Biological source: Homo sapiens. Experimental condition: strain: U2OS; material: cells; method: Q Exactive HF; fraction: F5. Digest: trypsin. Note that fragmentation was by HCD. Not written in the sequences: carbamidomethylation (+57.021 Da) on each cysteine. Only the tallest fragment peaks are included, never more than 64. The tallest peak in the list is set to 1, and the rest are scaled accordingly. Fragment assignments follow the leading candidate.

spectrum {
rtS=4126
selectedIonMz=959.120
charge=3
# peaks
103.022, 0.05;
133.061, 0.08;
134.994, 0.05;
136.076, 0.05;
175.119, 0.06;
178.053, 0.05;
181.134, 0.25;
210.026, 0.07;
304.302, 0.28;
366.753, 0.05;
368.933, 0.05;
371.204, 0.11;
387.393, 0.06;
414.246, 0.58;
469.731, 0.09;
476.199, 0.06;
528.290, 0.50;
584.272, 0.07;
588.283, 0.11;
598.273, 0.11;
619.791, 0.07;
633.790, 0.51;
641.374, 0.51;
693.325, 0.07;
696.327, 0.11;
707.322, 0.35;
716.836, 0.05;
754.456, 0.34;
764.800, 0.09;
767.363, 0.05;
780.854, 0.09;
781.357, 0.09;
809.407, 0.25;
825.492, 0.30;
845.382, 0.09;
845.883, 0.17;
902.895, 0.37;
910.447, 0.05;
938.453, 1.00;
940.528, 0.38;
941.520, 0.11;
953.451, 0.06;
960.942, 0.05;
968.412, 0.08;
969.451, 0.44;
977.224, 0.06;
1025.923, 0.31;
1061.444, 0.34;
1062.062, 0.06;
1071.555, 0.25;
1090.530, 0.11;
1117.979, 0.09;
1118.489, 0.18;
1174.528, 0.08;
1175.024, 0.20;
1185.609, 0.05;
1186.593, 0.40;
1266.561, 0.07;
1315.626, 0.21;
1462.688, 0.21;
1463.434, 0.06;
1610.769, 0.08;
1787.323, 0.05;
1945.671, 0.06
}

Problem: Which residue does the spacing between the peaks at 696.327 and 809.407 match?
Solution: Here the gap is 113.080, a match for leucine or isoleucine (L/I) with its residue mass of 113.084.

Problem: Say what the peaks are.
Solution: 175.119 (y1), 371.204 (b3), 414.246 (y4), 469.731 (b8++), 476.199 (internal PCAF), 528.290 (y5), 598.273 (b10++), 633.790 (b11++), 641.374 (y6), 696.327 (b6), 707.322 (b12++), 754.456 (y7), 780.854 (b13++), 781.357 (b13++ M+1), 809.407 (b7), 825.492 (y8), 845.382 (b14++), 845.883 (b14++ M+1), 902.895 (b15++), 938.453 (b8), 940.528 (y9), 953.451 (prec-NH3+++), 960.942 (y17-NH3++), 968.412 (b16++), 969.451 (y17++), 1025.923 (b17++), 1061.444 (b18++), 1071.555 (y10), 1090.530 (y19++), 1117.979 (b19++), 1118.489 (b19++ M+1), 1174.528 (b20++), 1175.024 (b20++ M+1), 1186.593 (y11), 1266.561 (b11), 1315.626 (y12), 1462.688 (y13)

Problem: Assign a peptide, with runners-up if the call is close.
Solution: VRN(deam)GHMLEPCAFFEDMDALLNPAAR [firm]

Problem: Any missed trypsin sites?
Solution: After R2; 1 in total.

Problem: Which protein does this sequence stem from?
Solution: Zinc finger protein with KRAB and SCAN domains 2 (ZKSCAN2, Q63HK3), residues 407 to 431.